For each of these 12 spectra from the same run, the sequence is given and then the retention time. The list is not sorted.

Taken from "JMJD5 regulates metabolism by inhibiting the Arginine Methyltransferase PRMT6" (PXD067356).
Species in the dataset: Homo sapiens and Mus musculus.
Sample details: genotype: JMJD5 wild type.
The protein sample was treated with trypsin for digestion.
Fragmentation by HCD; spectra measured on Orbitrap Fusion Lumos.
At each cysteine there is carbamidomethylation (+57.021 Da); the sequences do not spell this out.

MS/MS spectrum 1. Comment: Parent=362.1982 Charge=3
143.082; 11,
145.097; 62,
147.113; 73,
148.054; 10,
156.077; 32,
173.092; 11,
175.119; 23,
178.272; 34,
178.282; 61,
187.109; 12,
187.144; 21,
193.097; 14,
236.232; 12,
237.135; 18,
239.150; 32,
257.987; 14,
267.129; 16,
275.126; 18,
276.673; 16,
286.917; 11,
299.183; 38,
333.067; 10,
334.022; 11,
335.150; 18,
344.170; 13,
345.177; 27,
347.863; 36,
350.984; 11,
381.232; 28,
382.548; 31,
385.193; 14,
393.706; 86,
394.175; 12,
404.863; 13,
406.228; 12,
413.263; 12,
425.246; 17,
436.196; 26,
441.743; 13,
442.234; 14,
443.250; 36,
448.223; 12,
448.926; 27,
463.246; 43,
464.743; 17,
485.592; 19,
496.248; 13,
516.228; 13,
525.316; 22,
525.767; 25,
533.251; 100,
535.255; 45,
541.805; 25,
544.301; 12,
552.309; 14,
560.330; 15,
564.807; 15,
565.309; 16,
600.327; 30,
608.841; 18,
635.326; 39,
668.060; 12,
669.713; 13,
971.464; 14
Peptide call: [+43.0058]-VRPRPTCR
Chance of being right: 85%
Not ruled out: something else (prob. 15%)
Peak labels: b1+ (143.082), y1+ (175.119), y4++ (267.129), b4++ (276.673), b2+ (299.183), y2+ (335.150), y5++ (345.177), y6-NH3++ (385.193), y6++ (393.706), y3+ (436.196), y7-NH3++ (463.246), y4-NH3+ (516.228), y4+ (533.251)
tR = 12.5 min

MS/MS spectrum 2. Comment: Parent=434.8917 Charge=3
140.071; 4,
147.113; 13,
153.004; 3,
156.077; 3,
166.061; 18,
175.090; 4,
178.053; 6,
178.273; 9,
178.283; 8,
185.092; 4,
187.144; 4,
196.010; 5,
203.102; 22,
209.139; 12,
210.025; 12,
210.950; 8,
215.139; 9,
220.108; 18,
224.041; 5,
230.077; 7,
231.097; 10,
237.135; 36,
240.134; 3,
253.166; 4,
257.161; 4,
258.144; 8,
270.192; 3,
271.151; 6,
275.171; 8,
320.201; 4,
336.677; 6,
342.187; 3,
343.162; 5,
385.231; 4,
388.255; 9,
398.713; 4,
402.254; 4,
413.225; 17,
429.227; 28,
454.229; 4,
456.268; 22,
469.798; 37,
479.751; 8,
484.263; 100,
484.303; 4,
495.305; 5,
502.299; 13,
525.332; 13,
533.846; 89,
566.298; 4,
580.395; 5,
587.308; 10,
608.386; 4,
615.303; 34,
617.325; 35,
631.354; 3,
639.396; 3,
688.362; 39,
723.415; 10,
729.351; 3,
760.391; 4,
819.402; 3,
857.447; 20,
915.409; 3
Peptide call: NRAAAMAN[+0.9840]NLQK
Chance of being right: 95%
Peak labels: y1+ (147.113), y2-H2O+ (257.161), y2-NH3+ (258.144), b2+ (271.151), y2+ (275.171), b3+ (342.187), int(N[+0.9840]NL) (343.162), a4+ (385.231), y3+ (388.255), b4+ (413.225), a5+ (456.268), b5+ (484.263), y4+ (502.299), a6+ (587.308), b6+ (615.303), y5+ (617.325), y6+ (688.362), y7+ (819.402), b9+ (915.409)
tR = 17.6 min

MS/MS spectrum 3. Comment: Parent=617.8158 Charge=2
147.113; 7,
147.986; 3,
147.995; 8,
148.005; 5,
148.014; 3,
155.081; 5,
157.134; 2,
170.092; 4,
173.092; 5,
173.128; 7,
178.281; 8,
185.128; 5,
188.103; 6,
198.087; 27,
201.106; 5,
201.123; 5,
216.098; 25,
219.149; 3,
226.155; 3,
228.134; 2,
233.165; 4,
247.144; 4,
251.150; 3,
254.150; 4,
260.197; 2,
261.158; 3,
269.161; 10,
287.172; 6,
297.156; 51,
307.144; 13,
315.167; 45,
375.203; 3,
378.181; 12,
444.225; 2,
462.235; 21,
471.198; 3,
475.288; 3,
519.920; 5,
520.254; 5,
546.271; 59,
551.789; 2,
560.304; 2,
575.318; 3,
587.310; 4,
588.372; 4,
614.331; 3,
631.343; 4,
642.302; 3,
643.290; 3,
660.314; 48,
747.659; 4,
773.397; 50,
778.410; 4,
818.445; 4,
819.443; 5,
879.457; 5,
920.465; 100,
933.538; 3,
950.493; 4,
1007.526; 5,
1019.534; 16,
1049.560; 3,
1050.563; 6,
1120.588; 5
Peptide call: [+43.0058]-ATVFLNPAACK
Chance of being right: 85%
Not ruled out: something else (prob. 15%)
Peak labels: y1+ (147.113), int(TV-CO) (173.128), a2+ (188.103), b2-H2O+ (198.087), int(TV) (201.123), b2+ (216.098), int(VF-CO) (219.149), int(LN) (228.134), int(FL-CO) (233.165), int(VF) (247.144), int(FL) (261.158), a3+ (287.172), b3-H2O+ (297.156), y2+ (307.144), b3+ (315.167), int(FLN) (375.203), y3+ (378.181), b4-H2O+ (444.225), b4+ (462.235), y5+ (546.271), y10-H2O++ (551.789), b5+ (575.318), y6-NH3+ (643.290), y6+ (660.314), y7+ (773.397), y8+ (920.465), y9+ (1019.534), y10+ (1120.588)
tR = 41.9 min

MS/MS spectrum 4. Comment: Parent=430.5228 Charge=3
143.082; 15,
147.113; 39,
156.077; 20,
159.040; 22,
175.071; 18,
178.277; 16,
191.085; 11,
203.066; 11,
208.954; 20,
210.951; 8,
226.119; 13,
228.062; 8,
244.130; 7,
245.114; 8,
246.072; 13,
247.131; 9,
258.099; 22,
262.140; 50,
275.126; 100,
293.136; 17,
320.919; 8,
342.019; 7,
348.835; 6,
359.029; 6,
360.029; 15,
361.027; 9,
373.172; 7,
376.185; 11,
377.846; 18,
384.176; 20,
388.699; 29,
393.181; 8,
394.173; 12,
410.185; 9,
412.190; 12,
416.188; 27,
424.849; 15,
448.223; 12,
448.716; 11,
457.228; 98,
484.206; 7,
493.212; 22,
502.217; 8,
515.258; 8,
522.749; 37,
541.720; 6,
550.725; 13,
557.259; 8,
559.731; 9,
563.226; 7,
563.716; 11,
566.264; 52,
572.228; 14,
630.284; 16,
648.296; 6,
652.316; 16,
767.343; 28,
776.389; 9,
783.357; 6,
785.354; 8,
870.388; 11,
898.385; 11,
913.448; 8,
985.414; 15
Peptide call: [+43.0058]-DSMHRQTEDK
Chance of being right: 90%
Peak labels: y1+ (147.113), b1+ (159.040), b2-H2O+ (228.062), y2-H2O+ (244.130), y2-NH3+ (245.114), b2+ (246.072), y2+ (262.140), y8+++ (348.835), y3-H2O+ (373.172), y9+++ (377.846), y6++ (388.699), precursor-NH3+++ (424.849), y7-H2O++ (448.223), y7-NH3++ (448.716), y7++ (457.228), int(RQTE) (515.258), y8++ (522.749), y9-H2O++ (557.259), b9-H2O++ (563.226), b9-NH3++ (563.716), y9++ (566.264), b9++ (572.228), y6+ (776.389), y7+ (913.448)
tR = 5.4 min

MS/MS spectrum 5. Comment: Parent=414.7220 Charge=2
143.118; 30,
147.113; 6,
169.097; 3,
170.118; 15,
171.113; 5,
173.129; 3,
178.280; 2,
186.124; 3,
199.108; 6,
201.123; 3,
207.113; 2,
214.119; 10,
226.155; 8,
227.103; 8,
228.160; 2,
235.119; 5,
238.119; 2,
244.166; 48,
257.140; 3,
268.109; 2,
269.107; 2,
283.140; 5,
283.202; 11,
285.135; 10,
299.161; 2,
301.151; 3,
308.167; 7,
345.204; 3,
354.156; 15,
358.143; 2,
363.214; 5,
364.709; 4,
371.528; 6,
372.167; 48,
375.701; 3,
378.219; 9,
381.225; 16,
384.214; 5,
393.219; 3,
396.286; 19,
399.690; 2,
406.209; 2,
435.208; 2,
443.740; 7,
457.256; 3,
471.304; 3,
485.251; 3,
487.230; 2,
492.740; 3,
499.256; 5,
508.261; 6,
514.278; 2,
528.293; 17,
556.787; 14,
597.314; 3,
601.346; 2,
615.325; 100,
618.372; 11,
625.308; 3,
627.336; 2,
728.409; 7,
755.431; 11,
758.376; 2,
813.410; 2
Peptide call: [+43.0058]-GLSFHPK
Chance of being right: 85%
Not ruled out: something else (prob. 15%)
Peak labels: y1+ (147.113), int(LS-CO) (173.129), a2+ (186.124), int(LS) (201.123), b2+ (214.119), y2-H2O+ (226.155), int(HP) (235.119), y2+ (244.166), int(FH-CO) (257.140), b3-H2O+ (283.140), int(FH) (285.135), y5-H2O++ (299.161), b3+ (301.151), y5++ (308.167), int(SFH-H2O) (354.156), y3-H2O+ (363.214), y6++ (364.709), int(SFH) (372.167), y3+ (381.225), precursor-NH3++ (406.209), int(LSFH) (485.251), y4+ (528.293), y5-H2O+ (597.314), y5+ (615.325), y6+ (728.409)
tR = 27.3 min

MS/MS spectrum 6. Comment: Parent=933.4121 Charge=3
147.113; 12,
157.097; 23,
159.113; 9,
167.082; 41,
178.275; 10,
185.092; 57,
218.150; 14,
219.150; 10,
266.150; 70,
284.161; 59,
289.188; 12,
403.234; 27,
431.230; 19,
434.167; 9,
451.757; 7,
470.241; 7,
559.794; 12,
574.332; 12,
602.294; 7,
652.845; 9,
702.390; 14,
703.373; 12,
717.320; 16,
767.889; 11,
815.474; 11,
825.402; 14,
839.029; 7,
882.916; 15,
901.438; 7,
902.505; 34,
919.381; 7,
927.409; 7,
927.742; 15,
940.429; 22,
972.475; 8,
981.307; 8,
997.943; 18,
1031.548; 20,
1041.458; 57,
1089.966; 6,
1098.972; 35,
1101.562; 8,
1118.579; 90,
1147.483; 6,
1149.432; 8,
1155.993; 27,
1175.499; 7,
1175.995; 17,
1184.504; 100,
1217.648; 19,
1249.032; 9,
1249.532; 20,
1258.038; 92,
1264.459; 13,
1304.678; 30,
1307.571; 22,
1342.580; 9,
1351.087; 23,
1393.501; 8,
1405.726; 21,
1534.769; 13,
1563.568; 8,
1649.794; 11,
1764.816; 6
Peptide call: PSVFGNDSDDDDETSVSESLQREAAK
Chance of being right: 99%
Peak labels: y1+ (147.113), a2+ (157.097), b2-H2O+ (167.082), b2+ (185.092), y2+ (218.150), b3-H2O+ (266.150), b3+ (284.161), y3+ (289.188), a4+ (403.234), b4+ (431.230), int(FGND) (434.167), y8++ (451.757), b5-H2O+ (470.241), y10++ (559.794), y5+ (574.332), b6+ (602.294), y12++ (652.845), y6+ (702.390), y13++ (703.373), b7+ (717.320), y14++ (767.889), y7+ (815.474), y15++ (825.402), y23+++ (839.029), y16++ (882.916), y8+ (902.505), b9+ (919.381), precursor-H2O+++ (927.409), precursor-NH3+++ (927.742), y17++ (940.429), y18++ (997.943), y9+ (1031.548), y19++ (1041.458), y20-H2O++ (1089.966), y20++ (1098.972), y10-NH3+ (1101.562), y10+ (1118.579), y21-NH3++ (1147.483), b11+ (1149.432), y21++ (1155.993), y22-H2O++ (1175.499), y22-NH3++ (1175.995), y22++ (1184.504), y11+ (1217.648), y23-H2O++ (1249.032), y23-NH3++ (1249.532), y23++ (1258.038), b12+ (1264.459), y12+ (1304.678), y24++ (1307.571), y25-NH3++ (1342.580), y25++ (1351.087), b13+ (1393.501), y13+ (1405.726), y14+ (1534.769), b15-H2O+ (1563.568), y15+ (1649.794), y16+ (1764.816)
tR = 35.9 min

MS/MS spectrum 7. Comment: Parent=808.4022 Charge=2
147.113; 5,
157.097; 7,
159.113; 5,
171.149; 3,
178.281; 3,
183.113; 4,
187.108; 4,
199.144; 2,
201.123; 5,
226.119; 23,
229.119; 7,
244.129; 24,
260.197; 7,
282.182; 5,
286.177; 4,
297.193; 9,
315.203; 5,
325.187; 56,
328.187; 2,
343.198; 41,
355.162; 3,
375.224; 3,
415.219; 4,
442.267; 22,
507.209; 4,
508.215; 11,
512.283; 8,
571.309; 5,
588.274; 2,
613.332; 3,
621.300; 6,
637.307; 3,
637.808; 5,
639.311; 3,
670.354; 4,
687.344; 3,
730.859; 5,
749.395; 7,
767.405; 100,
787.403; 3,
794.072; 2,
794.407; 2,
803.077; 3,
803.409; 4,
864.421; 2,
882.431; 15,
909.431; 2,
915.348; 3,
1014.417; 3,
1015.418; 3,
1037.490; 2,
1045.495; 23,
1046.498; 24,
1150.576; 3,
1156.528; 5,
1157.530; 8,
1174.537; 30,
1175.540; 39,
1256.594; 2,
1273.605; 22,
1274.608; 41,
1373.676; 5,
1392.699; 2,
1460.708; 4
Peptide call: [+43.0058]-LSVVEYDPGTHDLK
Chance of being right: 90%
Peak labels: y1+ (147.113), b1+ (157.097), int(SV-CO) (159.113), int(VV-CO) (171.149), int(SV) (187.108), int(VV) (199.144), int(VE-CO) (201.123), b2-H2O+ (226.119), int(VE) (229.119), b2+ (244.129), y2+ (260.197), int(SVV) (286.177), a3+ (315.203), b3-H2O+ (325.187), int(VVE) (328.187), b3+ (343.198), y3+ (375.224), int(SVVE) (415.219), b4+ (442.267), int(VEYD) (507.209), int(PGTHD) (508.215), y4+ (512.283), b5+ (571.309), y5+ (613.332), b11++ (621.300), y11++ (637.307), y6+ (670.354), y7-H2O+ (749.395), y7+ (767.405), y8-H2O+ (864.421), y8+ (882.431), y9+ (1045.495), y9+ iso1 (1046.498), y10-H2O+ (1156.528), y10+ (1174.537), y10+ iso1 (1175.540), y11+ (1273.605)
tR = 39.4 min

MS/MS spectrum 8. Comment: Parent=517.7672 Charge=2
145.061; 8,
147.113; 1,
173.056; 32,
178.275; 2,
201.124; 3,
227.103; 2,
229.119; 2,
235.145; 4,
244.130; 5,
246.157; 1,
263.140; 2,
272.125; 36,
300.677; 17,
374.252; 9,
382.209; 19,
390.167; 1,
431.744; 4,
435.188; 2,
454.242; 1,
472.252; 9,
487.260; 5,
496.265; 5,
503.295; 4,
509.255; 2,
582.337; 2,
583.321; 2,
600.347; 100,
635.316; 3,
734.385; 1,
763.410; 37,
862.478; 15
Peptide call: [+43.0058]-EVYPEARK
Chance of being right: 90%
Peak labels: a1+ (145.061), y1+ (147.113), b1+ (173.056), int(PE) (227.103), int(VY-CO) (235.145), a2+ (244.130), int(VY) (263.140), b2+ (272.125), y5++ (300.677), y3+ (374.252), y6++ (382.209), int(YPE) (390.167), y7++ (431.744), b3+ (435.188), int(PEAR) (454.242), y4+ (503.295), precursor-NH3++ (509.255), y5-H2O+ (582.337), y5-NH3+ (583.321), y5+ (600.347), y6+ (763.410), y7+ (862.478)
tR = 20.8 min

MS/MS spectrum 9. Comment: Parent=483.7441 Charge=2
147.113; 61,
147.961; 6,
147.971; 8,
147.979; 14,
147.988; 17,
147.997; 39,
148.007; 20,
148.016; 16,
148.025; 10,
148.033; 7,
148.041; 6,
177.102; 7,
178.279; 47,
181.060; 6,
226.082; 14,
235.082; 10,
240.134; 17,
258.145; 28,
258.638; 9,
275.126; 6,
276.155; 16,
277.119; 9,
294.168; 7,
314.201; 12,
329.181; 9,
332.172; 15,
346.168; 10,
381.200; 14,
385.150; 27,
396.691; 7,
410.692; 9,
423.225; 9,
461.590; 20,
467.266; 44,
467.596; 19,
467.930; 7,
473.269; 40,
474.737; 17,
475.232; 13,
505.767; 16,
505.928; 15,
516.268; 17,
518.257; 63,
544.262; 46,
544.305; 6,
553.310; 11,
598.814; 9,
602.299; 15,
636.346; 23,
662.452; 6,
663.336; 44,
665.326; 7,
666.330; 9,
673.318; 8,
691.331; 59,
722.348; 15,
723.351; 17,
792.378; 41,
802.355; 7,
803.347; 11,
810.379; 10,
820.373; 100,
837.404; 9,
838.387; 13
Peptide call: RHSYFEK
Chance of being right: 99%
Peak labels: y1+ (147.113), y2-H2O+ (258.145), y2+ (276.155), b2+ (294.168), b5++ (346.168), b3+ (381.200), y6-H2O++ (396.691), b6++ (410.692), y3+ (423.225), precursor-H2O++ (474.737), precursor-NH3++ (475.232), a4+ (516.268), b4+ (544.262), a5+ (663.336), y5+ (673.318), b5+ (691.331), a6+ (792.378), b6-NH3+ (803.347), y6+ (810.379), b6+ (820.373)
tR = 12.6 min

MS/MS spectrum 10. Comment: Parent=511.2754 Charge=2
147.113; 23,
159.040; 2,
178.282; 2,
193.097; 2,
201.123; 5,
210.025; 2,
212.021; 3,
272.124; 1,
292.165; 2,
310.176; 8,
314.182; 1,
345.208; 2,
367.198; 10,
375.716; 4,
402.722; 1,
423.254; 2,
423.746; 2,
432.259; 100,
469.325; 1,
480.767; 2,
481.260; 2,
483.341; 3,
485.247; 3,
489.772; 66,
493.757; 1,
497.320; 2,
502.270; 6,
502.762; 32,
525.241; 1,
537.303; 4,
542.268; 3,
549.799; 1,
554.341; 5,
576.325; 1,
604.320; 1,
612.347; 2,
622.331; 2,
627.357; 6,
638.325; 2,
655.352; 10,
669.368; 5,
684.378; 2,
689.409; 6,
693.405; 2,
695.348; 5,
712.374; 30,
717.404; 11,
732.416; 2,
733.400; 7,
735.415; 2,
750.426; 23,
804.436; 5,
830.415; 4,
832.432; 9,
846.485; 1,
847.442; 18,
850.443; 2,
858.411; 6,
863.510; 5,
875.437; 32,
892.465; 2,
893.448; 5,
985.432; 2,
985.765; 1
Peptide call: [+43.0058]-DIGRGIGYK
Chance of being right: 90%
Peak labels: y1+ (147.113), b1+ (159.040), b2+ (272.124), y2-H2O+ (292.165), y2+ (310.176), y3+ (367.198), y7++ (375.716), y8-NH3++ (423.746), y8++ (432.259), b4+ (485.247), precursor-H2O++ (502.270), precursor-NH3++ (502.762), b5-NH3+ (525.241), y5+ (537.303), b5+ (542.268), a6+ (627.357), b6-NH3+ (638.325), b6+ (655.352), a7+ (684.378), y6+ (693.405), b7-NH3+ (695.348), b7+ (712.374), y7-NH3+ (733.400), y7+ (750.426), y8-NH3+ (846.485), a8+ (847.442), b8-NH3+ (858.411), y8+ (863.510), b8+ (875.437)
tR = 27.7 min

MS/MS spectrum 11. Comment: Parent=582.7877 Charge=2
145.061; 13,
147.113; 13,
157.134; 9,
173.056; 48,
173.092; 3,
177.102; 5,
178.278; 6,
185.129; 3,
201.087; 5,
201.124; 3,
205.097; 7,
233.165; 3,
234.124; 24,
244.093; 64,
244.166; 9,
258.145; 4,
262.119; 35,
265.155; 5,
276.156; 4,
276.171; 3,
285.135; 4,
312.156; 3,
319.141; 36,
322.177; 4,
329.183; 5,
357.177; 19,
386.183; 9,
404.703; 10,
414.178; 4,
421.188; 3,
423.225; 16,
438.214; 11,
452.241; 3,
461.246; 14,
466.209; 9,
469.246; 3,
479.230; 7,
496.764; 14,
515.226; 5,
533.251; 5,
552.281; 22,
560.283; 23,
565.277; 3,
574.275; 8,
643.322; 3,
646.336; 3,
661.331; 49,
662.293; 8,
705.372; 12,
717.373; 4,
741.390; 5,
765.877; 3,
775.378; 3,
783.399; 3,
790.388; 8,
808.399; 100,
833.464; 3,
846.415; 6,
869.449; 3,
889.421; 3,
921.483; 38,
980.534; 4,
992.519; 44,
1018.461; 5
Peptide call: [+43.0058]-EALFTHFEK
Chance of being right: 90%
Peak labels: a1+ (145.061), y1+ (147.113), int(AL-CO) (157.134), b1+ (173.056), int(AL) (185.129), b2+ (244.093), y2-H2O+ (258.145), y2+ (276.156), int(HF) (285.135), a3+ (329.183), b3+ (357.177), int(FTH) (386.183), y6++ (404.703), int(HFE) (414.178), y3+ (423.225), y7-H2O++ (452.241), y7++ (461.246), y8++ (496.764), int(THFE) (515.226), int(FTHF) (533.251), y4+ (560.283), precursor-NH3++ (574.275), y5-H2O+ (643.322), y5+ (661.331), y6-H2O+ (790.388), y6+ (808.399), b7+ (889.421), y7+ (921.483), y8+ (992.519), b8+ (1018.461)
tR = 39.3 min

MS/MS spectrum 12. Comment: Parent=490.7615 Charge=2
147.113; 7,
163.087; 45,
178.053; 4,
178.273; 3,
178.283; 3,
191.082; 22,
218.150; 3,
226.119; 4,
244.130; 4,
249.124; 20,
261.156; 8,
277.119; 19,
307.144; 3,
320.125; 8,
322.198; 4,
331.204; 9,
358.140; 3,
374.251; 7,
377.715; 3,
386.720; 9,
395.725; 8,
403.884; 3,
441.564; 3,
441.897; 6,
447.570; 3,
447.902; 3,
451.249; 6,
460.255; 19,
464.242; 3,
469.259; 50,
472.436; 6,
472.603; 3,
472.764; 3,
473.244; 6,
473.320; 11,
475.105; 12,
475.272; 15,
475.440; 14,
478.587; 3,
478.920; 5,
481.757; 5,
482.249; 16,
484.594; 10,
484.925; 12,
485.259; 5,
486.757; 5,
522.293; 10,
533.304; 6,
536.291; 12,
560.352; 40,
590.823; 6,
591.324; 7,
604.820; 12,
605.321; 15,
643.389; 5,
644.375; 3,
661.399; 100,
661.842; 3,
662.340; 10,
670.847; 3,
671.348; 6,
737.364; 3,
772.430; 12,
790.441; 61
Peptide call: [+43.0058]-FETSVRAK
Chance of being right: 85%
Not ruled out: something else (prob. 15%)
Peak labels: y1+ (147.113), a1+ (163.087), b1+ (191.082), y2+ (218.150), b2+ (320.125), y6-H2O++ (322.198), y6++ (331.204), y3+ (374.251), y7-H2O++ (386.720), y7++ (395.725), y4+ (473.320), precursor-H2O++ (481.757), precursor-NH3++ (482.249), y5+ (560.352), y6-H2O+ (643.389), y6-NH3+ (644.375), y6+ (661.399), y7-H2O+ (772.430), y7+ (790.441)
tR = 25.3 min